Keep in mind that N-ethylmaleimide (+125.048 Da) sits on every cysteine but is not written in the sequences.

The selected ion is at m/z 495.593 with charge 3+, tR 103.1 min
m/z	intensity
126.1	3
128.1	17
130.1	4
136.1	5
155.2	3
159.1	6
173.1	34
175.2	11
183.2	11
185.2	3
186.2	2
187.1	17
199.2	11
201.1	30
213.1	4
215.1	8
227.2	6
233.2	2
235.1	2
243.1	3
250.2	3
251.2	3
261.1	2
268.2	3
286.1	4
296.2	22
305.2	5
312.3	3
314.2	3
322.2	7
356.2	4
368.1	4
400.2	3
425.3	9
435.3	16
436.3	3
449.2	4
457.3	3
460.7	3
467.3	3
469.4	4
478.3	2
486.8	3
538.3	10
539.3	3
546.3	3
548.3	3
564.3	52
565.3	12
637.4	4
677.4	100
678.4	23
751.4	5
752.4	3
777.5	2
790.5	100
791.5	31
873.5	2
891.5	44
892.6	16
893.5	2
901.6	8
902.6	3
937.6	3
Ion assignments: none made
Plausible peptides: unknown
Neutral mass: 1483.757 Da

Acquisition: Organisms in this study: Homo sapiens and Mus musculus. Sample details: extract: in-gel tryptic digest. Proteolysis: trypsin. Precursors were fragmented using HCD; instrument: Orbitrap Fusion Lumos. Expect fragment mass errors of up to 0.5 m/z.